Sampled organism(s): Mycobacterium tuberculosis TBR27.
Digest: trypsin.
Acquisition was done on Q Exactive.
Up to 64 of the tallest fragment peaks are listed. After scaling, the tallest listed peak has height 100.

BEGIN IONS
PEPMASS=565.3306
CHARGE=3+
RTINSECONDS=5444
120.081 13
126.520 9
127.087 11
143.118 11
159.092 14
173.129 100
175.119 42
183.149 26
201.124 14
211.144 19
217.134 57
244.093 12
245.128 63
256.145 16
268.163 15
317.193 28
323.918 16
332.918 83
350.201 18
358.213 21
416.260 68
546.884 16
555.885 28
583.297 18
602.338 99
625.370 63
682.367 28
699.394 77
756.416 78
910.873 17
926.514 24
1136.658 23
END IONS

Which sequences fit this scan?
{"SLPFLPIGIGPWVAAR": 0.99}

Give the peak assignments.
120.081	F immonium
159.092	W immonium
173.129	a2+
175.119	y1+
183.149	LP-CO internal
201.124	b2+
211.144	LP internal
217.134	PF-CO internal
245.128	PF internal
268.163	PIG internal
317.193	y3+
350.201	y6++
358.213	LPF internal
416.260	y4+
602.338	y5+
625.370	y12++
682.367	y6-NH3+
699.394	y6+
756.416	y7+
926.514	y9+
1136.658	y11+

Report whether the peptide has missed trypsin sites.
No.

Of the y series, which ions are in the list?
y1, y3, y4, y5, y6, y7, y9, y11 and y12.

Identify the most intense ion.
At m/z 173.129: a2+, corresponding to the first 2 residues (SL), charge 1+, minus CO.